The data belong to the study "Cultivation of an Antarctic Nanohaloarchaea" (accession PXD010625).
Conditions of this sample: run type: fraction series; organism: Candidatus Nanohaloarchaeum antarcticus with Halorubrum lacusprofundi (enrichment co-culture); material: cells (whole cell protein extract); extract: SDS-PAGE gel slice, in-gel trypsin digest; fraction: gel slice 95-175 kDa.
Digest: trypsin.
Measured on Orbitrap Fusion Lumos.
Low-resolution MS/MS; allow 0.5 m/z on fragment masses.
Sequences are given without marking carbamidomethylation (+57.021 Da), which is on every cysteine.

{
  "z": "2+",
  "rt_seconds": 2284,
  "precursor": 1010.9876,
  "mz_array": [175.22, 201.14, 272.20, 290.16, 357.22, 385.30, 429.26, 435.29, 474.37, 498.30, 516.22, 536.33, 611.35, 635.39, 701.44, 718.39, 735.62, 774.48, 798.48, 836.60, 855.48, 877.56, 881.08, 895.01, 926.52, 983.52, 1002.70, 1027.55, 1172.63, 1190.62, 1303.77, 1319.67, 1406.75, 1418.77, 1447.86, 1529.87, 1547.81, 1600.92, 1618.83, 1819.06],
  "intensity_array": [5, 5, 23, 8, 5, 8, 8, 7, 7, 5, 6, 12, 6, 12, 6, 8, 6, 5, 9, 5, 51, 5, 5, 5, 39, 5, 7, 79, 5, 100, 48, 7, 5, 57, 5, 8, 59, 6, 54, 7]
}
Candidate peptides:
  AMSLAEDLYTAGYVTYPR (99%)
Mods: none
Calculated mass: 2019.9612 Da
Explained intensity: 86%
Cleavages seen: 14 of 17
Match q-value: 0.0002
Measured neutral mass: 2019.961 Da
Residues the ladder does not order: A1-M2, Y16-R18
Ions assigned:
| m/z | ion |
|---|---|
| 272.20 | y2 or b3-H2O |
| 290.16 | b3 |
| 385.30 | b4-H2O |
| 435.29 | y3 |
| 474.37 | b5 |
| 536.33 | y4 |
| 635.39 | y5 |
| 718.39 | b7 |
| 774.48 | y13^2+ |
| 798.48 | y6 |
| 855.48 | y7 |
| 926.52 | y8 |
| 1027.55 | y9 |
| 1172.63 | y10-H2O |
| 1190.62 | y10 |
| 1303.77 | y11 |
| 1418.77 | y12 |
| 1529.87 | y13-H2O |
| 1547.81 | y13 |
| 1600.92 | y14-H2O |
| 1618.83 | y14 |
| 1819.06 | y16 |